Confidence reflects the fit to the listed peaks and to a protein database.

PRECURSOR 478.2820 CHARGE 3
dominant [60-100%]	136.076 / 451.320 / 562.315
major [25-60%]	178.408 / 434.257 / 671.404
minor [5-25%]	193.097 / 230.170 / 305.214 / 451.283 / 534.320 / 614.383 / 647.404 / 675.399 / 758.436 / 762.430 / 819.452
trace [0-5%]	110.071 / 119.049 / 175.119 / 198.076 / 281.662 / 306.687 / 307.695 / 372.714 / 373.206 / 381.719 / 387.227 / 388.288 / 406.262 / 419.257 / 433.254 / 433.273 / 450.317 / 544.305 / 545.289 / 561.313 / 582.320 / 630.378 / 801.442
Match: [+304.2071]-EQLSGYK[+304.2071]
Certainty: 99%
Modifications: a TMTpro tag on the N-terminus and a TMTpro tag on K7; Chemical formula: C52[13C]14H107N11[15N]4O19; Theoretical neutral mass: 1431.8219 Da; Explained intensity: 76%; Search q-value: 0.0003; Taxon: Homo sapiens; Neutral mass: 1431.824 Da
Ions assigned: {"136.076": "immonium Y", "305.214": "tag ion", "307.695": "y2++", "406.262": "a1+", "434.257": "b1+", "451.320": "y1+", "534.320": "a2+", "544.305": "b2-H2O+", "545.289": "b2-NH3+", "562.315": "b2+", "614.383": "y2+", "647.404": "a3+", "671.404": "y3+", "675.399": "b3+", "758.436": "y4+", "762.430": "b4+", "801.442": "b5-H2O+", "819.452": "b5+"}

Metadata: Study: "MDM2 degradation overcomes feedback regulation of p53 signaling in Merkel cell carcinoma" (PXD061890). This one is from Homo sapiens. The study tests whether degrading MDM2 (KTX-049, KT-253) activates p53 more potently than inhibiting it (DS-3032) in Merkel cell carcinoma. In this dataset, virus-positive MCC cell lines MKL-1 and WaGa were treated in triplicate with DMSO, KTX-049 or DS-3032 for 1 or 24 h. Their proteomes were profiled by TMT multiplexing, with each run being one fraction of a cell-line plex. Proteolytic enzyme: trypsin. Instrument and fragmentation method: Orbitrap Fusion Lumos, HCD.